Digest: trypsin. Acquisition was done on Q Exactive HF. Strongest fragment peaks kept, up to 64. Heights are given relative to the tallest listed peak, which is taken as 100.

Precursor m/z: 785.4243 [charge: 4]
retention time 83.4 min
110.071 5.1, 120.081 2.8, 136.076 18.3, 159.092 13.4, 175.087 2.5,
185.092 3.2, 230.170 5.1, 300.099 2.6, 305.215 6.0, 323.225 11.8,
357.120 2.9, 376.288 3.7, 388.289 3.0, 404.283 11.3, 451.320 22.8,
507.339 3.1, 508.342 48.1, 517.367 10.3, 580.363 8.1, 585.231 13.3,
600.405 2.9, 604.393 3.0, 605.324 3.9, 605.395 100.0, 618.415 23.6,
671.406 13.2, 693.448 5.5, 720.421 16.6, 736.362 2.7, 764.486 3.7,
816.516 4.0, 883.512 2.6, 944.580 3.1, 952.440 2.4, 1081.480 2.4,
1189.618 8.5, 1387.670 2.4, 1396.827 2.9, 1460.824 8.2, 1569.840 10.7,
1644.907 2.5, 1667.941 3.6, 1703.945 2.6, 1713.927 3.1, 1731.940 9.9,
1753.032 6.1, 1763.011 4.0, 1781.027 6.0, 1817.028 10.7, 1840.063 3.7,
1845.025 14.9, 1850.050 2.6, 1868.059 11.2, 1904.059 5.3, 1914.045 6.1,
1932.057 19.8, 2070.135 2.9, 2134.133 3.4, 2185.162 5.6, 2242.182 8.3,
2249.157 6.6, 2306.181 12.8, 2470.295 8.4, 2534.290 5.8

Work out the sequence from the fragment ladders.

The precursor at m/z 785.4243, charge 4+, has a neutral mass of 3137.668 Da.

y fragments, read from the C-terminus, starting with one water and one proton (19.018):
y1 451.320: +432.302 = K(+304.21)
y2 508.342: +57.022 = G
y3 605.395: +97.053 = P
y4 720.421: +115.026 = D
Remainder from the last y ion to MH+: 2418.25 = a stretch that the mass alone does not identify

Series: b; read from: N-terminus; start: a proton (1.007):
b1 404.283: +403.276 = V with the terminal +304.21
b2 517.367: +113.084 = L/I
b3 618.415: +101.048 = T
b5 816.516: +198.101 = a gap that fits P + T (order open)
b6 944.580: +128.064 = Q
b(n) 1460.824: +516.244 = a stretch that the mass alone does not identify
b(n) 1644.907: +184.083 = a gap that fits P + S (order open)
b(n) 1731.940: +87.033 = S
b(n) 1845.025: +113.085 = L/I
b(n) 1932.057: +87.032 = S
b(n) 2134.133: +202.076 = a gap that fits A + M, or D + S, or T + T (order open)
b(n) 2249.157: +115.024 = D
b(n) 2306.181: +57.024 = G
b(n) 2534.290: +228.109 = a gap that fits D + L/I, or E + V, or M + P (order open)
From the last b ion to the whole peptide (MH+, less water): 586.37 = a stretch that the mass alone does not identify

b 2306.181 plus y 720.421 differs from the neutral mass plus two protons by 113.08 = L/I

From these steps alone: [TMTpro]-VLT[198.101 Da]Q[516.244 Da][184.083 Da]SLS[202.076 Da]DGLDPGK[TMTpro]. Read L as L or I.

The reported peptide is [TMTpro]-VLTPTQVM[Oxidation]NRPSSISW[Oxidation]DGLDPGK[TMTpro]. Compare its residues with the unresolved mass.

PT accounts for the 198.101 gap (calc. 198.100).
VM[Oxidation]NR accounts for the 516.244 gap (calc. 516.248).
PS accounts for the 184.083 gap (calc. 184.085).
W[Oxidation] accounts for the 202.076 gap (calc. 202.074).
Peptide mass: 3137.668 Da (calculated).

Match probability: 0.85
Assignments: y1 at 451.32, y2 at 508.34, y3 at 605.40, y4 at 720.42, b1 at 404.28, b2 at 517.37, b3 at 618.42, b5 at 816.52, b6 at 944.58, b10 at 1460.82, b12 at 1644.91, b13 at 1731.94, b14 at 1845.03, b15 at 1932.06, b16 at 2134.13, b17 at 2249.16, b18 at 2306.18, b20 at 2534.29, y8-H2O at 1189.62, b3-H2O at 600.41, b10-CH4SO at 1396.83, b13-CH4SO at 1667.94, b13-H2O at 1713.93, b14-CH4SO at 1781.03, b15-CH4SO at 1868.06, b15-H2O at 1914.05, b16-CH4SO at 2070.14, b17-CH4SO at 2185.16, b18-CH4SO at 2242.18, b20-CH4SO at 2470.30, a1 at 376.29, a13 at 1703.95, a14 at 1817.03, a15 at 1904.06, parent++ at 1569.84, internal-PS at 185.09, imm W at 159.09, whole tag at 305.22